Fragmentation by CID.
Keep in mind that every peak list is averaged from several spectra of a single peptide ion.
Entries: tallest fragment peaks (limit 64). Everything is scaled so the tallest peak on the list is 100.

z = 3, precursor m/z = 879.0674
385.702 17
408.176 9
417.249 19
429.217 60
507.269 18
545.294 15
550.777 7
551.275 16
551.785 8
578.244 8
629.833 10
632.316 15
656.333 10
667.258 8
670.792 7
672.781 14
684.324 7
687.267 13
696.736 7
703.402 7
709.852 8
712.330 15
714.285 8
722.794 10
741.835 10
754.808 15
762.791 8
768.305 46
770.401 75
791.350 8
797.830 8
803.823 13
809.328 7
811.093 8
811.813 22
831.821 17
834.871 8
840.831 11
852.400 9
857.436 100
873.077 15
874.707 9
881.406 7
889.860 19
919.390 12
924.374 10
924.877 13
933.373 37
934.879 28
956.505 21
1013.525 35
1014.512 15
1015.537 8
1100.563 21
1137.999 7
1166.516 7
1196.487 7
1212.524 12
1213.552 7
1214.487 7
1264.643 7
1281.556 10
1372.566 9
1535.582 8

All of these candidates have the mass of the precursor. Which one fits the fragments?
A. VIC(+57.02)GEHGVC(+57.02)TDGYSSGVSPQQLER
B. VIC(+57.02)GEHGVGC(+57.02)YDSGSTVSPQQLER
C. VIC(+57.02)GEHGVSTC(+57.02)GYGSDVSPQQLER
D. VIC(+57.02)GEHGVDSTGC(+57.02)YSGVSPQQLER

The answer is D.

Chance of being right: 99%
Peak identities:
y3: 417.249
y4: 545.294
y6: 770.401
y6++: 385.702
y7: 857.436
y7++: 429.217
y8: 956.505
y9: 1013.525
y9++: 507.269
y10: 1100.563
y10++: 550.777
y11++: 632.316
y12++: 712.330
y14++: 791.350
y15++: 834.871
b8: 852.400
b11++: 578.244
b12: 1212.524
b13: 1372.566
b14: 1535.582
b14++: 768.305
b15++: 811.813
b17++: 889.860
b18++: 933.373
b22++: 1166.516
y5-NH3: 656.333
b18-H2O++: 924.374
p-H2O+++: 873.077
b18-H2O++ isotope: 924.877
y9 isotope: 1014.512